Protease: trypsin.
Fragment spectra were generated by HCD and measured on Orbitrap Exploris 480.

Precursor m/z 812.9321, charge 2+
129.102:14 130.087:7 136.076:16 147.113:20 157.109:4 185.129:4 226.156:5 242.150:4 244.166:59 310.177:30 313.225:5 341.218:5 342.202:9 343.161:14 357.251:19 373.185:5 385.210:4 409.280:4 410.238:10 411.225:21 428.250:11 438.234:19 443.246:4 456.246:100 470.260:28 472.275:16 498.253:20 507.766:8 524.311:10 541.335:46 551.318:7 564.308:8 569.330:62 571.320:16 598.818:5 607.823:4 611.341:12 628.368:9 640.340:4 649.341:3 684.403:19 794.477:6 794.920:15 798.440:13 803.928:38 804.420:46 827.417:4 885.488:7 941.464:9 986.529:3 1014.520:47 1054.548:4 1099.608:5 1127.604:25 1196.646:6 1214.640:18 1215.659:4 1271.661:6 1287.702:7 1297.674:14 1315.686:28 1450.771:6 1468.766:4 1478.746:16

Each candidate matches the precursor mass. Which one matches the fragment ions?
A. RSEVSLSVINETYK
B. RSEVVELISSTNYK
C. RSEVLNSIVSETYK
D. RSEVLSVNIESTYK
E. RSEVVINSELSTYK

Candidate E, RSEVVINSELSTYK. How many b and y ions does each candidate match? 9 for A, 8 for B, 9 for C, 14 for D and 23 for E.

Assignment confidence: firm, 99%
Fragment matches: 147.113 y1 | 310.177 y2 | 411.225 y3 | 498.253 y4 | 611.341 y5 | 827.417 y7 | 941.464 y8 | 1054.548 y9 | 1468.766 y13 | 373.185 b3 | 571.320 b5 | 684.403 b6 | 798.440 b7 | 885.488 b8 | 443.246 b8²⁺ | 1014.520 b9 | 507.766 b9²⁺ | 1127.604 b10 | 564.308 b10²⁺ | 1214.640 b11 | 607.823 b11²⁺ | 1315.686 b12 | 1478.746 b13 | 129.102 y1-H2O | 130.087 y1-NH3 | 1196.646 b11-H2O | 598.818 b11-H2O²⁺ | 1297.674 b12-H2O | 649.341 b12-H2O²⁺ | 986.529 a9 | 1099.608 a10 | 803.928 precursor-H2O²⁺ | 804.420 precursor-NH3²⁺ | 136.076 imm. Y